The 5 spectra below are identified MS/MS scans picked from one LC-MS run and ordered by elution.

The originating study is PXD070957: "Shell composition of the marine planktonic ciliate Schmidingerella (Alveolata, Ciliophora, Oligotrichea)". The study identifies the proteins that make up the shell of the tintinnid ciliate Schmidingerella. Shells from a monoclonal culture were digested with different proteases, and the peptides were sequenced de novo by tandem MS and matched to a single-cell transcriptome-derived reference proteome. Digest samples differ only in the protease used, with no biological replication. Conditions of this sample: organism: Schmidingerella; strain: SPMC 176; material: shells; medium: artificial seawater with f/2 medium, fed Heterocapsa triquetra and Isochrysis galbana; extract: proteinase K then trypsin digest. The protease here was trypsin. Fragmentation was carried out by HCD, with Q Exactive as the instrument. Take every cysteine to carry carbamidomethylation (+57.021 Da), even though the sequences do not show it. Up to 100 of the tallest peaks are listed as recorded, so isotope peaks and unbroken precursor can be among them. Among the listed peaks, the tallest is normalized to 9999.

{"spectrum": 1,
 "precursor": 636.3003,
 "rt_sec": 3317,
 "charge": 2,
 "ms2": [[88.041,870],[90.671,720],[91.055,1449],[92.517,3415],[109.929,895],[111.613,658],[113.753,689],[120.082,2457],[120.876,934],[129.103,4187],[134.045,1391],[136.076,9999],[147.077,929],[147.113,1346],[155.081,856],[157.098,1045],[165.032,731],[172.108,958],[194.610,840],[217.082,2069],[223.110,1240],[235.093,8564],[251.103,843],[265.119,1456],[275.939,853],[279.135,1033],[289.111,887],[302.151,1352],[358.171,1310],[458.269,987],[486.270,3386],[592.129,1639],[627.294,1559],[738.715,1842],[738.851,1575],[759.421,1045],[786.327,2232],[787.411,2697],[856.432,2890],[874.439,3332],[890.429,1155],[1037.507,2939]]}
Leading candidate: KTGQAPGFSYTD
Conf.: probable
Other candidates: none in contention
Order not shown by the fragments: K1-A5, P6-F8
Peak annotations:
y1 +D 134.045
y2 +T 235.093
y7 786.327
b5 486.270
b8 +PGF 787.411
b9 +S 874.439
b10 +Y 1037.507
y2-18 217.082
b9-18 856.432
a8 759.421
precursor-18^2 627.294
PG internal 155.081
SY-28 internal 223.110
SY internal 251.103
YT internal 265.119
PGF internal 302.151
TGQA internal 358.171
immonium D 88.041
immonium F 120.082
immonium Y 136.076

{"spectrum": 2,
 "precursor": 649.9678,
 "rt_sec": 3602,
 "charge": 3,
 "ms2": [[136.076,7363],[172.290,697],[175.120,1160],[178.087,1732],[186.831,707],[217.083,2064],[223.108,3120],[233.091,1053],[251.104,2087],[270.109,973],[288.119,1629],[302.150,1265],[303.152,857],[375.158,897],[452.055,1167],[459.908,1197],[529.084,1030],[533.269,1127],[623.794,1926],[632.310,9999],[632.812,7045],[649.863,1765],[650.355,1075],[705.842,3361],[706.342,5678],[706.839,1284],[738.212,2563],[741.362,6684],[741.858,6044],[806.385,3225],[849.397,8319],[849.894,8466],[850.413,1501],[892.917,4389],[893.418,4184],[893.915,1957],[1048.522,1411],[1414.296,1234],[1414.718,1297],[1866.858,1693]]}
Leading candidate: YSSEAFPTNFRDSEAAR
Conf.: probable
Other candidates: none in contention
Order not shown by the fragments: S3-E4, P7-D12, S13-A16
Peak annotations:
y1 +R 175.120
y5 533.269
y11^2 632.310
y12^2 +F 705.842
y13^2 +A 741.362
y15^2 +SE 849.397
y16^2 +S 892.917
b2 +YS 251.104
y11-17^2 623.794
b2-18 233.091
a2 223.108
SE internal 217.083
SEA-18 internal 270.109
SEA internal 288.119
immonium Y 136.076
y11^2 M+1 632.812
y12^2 M+1 706.342
y12^2 M+2 706.839
y13^2 M+1 741.858
y15^2 M+1 849.894
y16^2 M+1 893.418
y16^2 M+2 893.915

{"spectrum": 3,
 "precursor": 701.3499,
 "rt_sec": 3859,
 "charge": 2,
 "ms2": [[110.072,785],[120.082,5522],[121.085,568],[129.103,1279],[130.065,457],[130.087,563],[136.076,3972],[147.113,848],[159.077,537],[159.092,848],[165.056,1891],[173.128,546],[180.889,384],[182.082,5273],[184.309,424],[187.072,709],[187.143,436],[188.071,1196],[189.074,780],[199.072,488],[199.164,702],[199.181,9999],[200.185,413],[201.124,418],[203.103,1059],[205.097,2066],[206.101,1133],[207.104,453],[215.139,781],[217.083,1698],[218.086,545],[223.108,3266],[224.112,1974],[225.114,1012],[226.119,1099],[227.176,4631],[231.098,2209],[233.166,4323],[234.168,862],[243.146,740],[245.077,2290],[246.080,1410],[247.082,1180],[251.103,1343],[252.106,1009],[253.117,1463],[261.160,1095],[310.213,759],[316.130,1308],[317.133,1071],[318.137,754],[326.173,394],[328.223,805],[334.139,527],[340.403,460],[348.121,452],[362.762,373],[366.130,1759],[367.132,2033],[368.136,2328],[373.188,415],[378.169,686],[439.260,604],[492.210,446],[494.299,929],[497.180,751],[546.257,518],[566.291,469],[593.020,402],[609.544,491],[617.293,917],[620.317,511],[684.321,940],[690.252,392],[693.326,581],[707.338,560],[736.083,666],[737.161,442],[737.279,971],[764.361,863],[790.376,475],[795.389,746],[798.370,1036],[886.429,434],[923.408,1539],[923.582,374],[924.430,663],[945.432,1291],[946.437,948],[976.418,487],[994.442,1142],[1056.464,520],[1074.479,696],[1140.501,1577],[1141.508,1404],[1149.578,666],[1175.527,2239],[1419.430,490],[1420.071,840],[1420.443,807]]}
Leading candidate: LLTEFNKSTDAY
Conf.: confident
Other candidates: none in contention
Order not shown by the fragments: K7-D10
Peak annotations:
y1 +Y 182.082
y2 +A 253.117
y6 684.321
y7 +N 798.370
y8 +F 945.432
y9 +E 1074.479
y10 +T 1175.527
b2 +LL 227.176
b3 +T 328.223
b10 1149.578
y9-18 1056.464
b3-18 310.213
b4-18 439.260
b10-18^2 566.291
a2 199.181
TEF internal 378.169
TEFN internal 492.210
immonium F 120.082
immonium Y 136.076
immonium F M+1 121.085
a2 M+1 200.185
y8 M+1 946.437

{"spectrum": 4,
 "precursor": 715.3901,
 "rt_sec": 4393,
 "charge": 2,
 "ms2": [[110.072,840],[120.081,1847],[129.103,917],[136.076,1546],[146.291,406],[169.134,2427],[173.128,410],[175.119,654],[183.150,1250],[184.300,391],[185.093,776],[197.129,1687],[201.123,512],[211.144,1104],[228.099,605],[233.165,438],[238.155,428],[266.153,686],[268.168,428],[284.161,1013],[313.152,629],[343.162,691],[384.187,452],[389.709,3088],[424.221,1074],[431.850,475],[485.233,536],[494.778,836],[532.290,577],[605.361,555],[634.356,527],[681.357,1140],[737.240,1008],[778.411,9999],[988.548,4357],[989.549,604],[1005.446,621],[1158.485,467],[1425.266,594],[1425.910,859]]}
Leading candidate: ASSPVPLPPVTHLD
Conf.: probable
Other candidates: none in contention
Order not shown by the fragments: A1-P4, P6-L7, P9-V10, H12-D14
Peak annotations:
y3 +HLD 384.187
y4 +T 485.233
y6 +PV 681.357
y7 +P 778.411
y7^2 389.709
y9 +PL 988.548
y9^2 494.778
b4 343.162
b3-18 228.099
b5-18 424.221
b7-18 634.356
PV-28 internal 169.134
VT-28 internal 173.128
PL-28 internal 183.150
SP internal 185.093
PV internal 197.129
VT internal 201.123
PL internal 211.144
SPV-18 internal 266.153
SPV internal 284.161
PPVTH internal 532.290
immonium H 110.072
y9 M+1 989.549

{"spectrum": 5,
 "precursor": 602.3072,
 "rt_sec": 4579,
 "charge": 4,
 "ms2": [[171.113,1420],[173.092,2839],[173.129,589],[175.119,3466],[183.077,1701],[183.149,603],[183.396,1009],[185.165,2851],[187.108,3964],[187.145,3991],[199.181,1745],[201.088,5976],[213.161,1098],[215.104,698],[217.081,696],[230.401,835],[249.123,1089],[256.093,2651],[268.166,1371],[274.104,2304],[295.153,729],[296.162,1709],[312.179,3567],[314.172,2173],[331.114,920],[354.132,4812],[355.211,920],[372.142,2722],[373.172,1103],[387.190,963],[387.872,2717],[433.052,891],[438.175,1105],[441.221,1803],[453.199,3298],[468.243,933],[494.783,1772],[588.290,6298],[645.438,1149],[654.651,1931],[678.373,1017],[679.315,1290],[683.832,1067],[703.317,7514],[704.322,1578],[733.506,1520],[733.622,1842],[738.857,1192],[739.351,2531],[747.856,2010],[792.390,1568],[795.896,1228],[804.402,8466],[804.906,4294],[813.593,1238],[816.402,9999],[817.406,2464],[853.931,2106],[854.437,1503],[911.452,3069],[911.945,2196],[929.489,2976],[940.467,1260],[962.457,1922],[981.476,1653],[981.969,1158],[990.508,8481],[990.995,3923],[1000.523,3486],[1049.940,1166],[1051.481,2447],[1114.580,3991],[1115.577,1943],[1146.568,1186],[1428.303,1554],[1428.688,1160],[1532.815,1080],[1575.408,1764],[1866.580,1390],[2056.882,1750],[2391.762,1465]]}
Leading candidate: EAIIGTDVLQDHNAILDFEHR
Conf.: confident
Other candidates: none in contention
Order not shown by the fragments: E1-A2, I4-T6, D11-H12
Peak annotations:
y1 +R 175.119
y2 +H 312.179
y3 +E 441.221
y4 +F 588.290
y5 +D 703.317
y6 +L 816.402
y7 +I 929.489
y8 +A 1000.523
y9 +N 1114.580
y11^2 +DH 683.832
y12^2 +Q 747.856
y13^2 +L 804.402
y14^2 +V 853.931
y15^2 +D 911.452
b2 +EA 201.088
b3 +I 314.172
y2-17 295.153
y12-18^2 738.857
y12-17^2 739.351
y17-18^2 981.476
b2-18 183.077
b3-18 296.162
a2 173.092
IG internal 171.113
VL-28 internal 185.165
DV-28 internal 187.108
VL internal 213.161
DV internal 215.104
TD internal 217.081
GTD-18 internal 256.093
GTD internal 274.104
GTDV internal 373.172
IGTD internal 387.190
DHNA internal 438.175
y5 M+1 704.322
y13^2 M+1 804.906
y6 M+1 817.406
y14^2 M+1 854.437
y17-18^2 M+1 981.969
y9 M+1 1115.577